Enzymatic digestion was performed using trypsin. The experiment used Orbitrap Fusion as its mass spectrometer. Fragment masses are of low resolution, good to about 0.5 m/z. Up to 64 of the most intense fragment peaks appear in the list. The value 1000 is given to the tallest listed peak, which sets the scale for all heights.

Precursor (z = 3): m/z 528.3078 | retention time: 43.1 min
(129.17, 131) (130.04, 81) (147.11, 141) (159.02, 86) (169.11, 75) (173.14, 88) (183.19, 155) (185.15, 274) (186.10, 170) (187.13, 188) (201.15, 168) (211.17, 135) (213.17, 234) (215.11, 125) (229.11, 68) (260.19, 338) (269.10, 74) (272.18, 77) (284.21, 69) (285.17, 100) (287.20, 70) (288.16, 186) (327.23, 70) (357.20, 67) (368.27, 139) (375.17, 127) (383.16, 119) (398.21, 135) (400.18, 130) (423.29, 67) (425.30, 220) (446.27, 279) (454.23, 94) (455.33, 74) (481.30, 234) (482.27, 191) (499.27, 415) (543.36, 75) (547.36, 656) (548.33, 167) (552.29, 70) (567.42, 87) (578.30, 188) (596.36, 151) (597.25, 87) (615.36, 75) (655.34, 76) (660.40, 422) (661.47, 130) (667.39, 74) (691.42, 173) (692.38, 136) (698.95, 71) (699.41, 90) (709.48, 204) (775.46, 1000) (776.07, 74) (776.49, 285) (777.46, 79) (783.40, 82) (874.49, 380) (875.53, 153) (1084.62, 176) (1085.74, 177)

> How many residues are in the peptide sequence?
Number of residues: 15.

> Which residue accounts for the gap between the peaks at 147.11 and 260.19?
Difference 113.08, in line with leucine or isoleucine (L/I) (residue mass 113.08).

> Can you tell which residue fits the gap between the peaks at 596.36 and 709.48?
The gap is 113.12, which matches leucine or isoleucine (L/I), residue mass 113.08.

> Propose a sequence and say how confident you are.
IVNATPLVDLTADLK
Chance of being right: 0.99
Alternative assignments: nothing close

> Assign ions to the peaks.
147.11: y1
260.19: y2
375.17: y3
446.27: y4
547.36: y5
660.40: y6
775.46: y7
874.49: y8
1084.62: y10
213.17: b2
327.23: b3
398.21: b4
499.27: b5
596.36: b6
709.48: b7
129.17: y1-H2O
357.20: y3-H2O
481.30: b5-H2O
578.30: b6-H2O
691.42: b7-H2O
185.15: a2
548.33: y5 iso1
661.47: y6 iso1
875.53: y8 iso1